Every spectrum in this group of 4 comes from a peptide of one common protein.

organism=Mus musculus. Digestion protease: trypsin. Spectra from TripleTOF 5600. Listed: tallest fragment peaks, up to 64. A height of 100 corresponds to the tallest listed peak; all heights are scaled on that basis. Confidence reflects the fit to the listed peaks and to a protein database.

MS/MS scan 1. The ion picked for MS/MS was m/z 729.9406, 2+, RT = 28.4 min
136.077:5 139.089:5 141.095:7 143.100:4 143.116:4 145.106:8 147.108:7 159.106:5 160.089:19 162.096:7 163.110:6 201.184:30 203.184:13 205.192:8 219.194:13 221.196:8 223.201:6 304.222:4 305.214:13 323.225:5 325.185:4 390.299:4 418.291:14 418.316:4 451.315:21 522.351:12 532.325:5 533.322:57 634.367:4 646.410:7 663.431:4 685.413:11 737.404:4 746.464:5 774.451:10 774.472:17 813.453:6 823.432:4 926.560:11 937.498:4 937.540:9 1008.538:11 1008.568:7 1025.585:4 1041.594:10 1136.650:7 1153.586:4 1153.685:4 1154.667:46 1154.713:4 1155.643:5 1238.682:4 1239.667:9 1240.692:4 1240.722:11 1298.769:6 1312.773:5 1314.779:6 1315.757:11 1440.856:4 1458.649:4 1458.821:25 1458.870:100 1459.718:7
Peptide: (itraq8)-LDLQYAK(itraq8), probability 99%
Labelled peaks: 136.077 imm(Y), 305.214 cleaved tag, 390.299 a1, 418.291 b1, 451.315 y1, 522.351 y2, 533.322 b2, 646.410 b3, 685.413 y3, 774.472 b4, 926.560 y5, 937.540 b5, 1008.568 b6, 1041.594 y6, 1458.870 precursor

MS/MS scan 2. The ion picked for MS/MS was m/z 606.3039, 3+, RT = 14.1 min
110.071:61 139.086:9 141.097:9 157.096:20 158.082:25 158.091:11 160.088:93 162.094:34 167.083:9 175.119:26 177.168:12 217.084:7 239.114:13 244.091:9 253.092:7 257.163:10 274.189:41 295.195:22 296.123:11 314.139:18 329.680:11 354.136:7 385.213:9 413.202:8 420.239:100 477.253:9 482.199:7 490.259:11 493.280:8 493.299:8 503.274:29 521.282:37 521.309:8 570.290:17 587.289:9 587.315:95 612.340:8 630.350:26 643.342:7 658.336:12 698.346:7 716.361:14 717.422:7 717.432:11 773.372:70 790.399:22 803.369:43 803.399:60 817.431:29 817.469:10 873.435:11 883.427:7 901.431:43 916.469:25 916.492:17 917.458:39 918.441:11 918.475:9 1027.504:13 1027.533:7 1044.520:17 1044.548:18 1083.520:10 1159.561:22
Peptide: (itraq8)-DTHDQLSEPSEVR, probability 99%
Labelled peaks: 110.071 imm(H), 158.091 y1-17, 175.119 y1, 217.084 int SE, 239.114 int TH, 244.091 int DQ, 253.092 int HD, 257.163 y2-17, 274.189 y2, 329.680 b3^2+, 385.213 y3-18, 413.202 int PSEV, 420.239 b1, 482.199 int THDQ, 490.259 y4, 493.299 a2, 503.274 b2-18, 521.282 b2, 570.290 y5-17, 587.315 y5, 630.350 a3, 658.336 b3, 698.346 y6-18, 716.361 y6, 773.372 b4, 803.399 y7, 873.435 a5, 883.427 b5-18, 901.431 b5, 916.469 y8, 1027.504 y9-17, 1044.520 y9, 1083.520 b7-18, 1159.561 y10

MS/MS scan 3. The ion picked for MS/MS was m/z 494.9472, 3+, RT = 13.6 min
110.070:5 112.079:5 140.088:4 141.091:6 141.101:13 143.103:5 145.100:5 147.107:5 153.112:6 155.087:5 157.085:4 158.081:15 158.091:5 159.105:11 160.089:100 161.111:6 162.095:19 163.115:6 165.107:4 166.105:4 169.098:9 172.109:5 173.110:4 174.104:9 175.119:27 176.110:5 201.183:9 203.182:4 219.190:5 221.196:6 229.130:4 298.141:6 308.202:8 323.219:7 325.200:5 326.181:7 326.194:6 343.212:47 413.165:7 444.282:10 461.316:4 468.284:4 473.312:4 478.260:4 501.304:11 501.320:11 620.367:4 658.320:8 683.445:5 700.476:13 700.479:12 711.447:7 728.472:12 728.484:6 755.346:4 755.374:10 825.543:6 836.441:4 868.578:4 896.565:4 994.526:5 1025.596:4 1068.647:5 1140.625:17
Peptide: (itraq8)-RGPLPAEDPAR, probability 99%
Labelled peaks: 158.091 y1-17, 172.109 y3^2+, 175.119 y1, 229.130 y2-17, 298.141 int PAE, 308.202 b3^2+, 325.200 y3-18, 326.181 y3-17, 343.212 y3, 461.316 b1, 501.304 b2-17, 658.320 y6, 700.479 a4, 711.447 b4-17, 728.472 b4, 755.374 y7, 825.543 b5, 868.578 a6, 896.565 b6, 1025.596 b7, 1140.625 b8

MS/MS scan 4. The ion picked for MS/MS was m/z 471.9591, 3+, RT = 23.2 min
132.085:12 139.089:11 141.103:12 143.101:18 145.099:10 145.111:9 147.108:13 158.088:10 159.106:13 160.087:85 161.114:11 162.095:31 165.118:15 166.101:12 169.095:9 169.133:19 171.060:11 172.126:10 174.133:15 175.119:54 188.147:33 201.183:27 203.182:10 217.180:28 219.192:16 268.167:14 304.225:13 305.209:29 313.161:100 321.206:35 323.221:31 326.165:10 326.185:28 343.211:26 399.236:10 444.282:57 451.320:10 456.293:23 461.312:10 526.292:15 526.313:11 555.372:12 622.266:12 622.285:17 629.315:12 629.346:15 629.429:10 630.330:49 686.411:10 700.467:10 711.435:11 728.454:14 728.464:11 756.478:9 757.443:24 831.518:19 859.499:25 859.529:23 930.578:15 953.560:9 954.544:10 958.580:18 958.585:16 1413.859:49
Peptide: (itraq8)-RPVAMVIPAR, probability 99%
Labelled peaks: 175.119 y1, 268.167 int PVA, 326.185 y3-17, 343.211 y3, 456.293 y4, 461.312 b1, 555.372 y5, 629.429 a3, 686.411 y6, 711.435 b4-17, 728.464 b4, 757.443 y7, 831.518 a5, 859.499 b5, 953.560 y9, 958.580 b6, 1413.859 precursor

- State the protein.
  Plectin (Plec, Q9QXS1).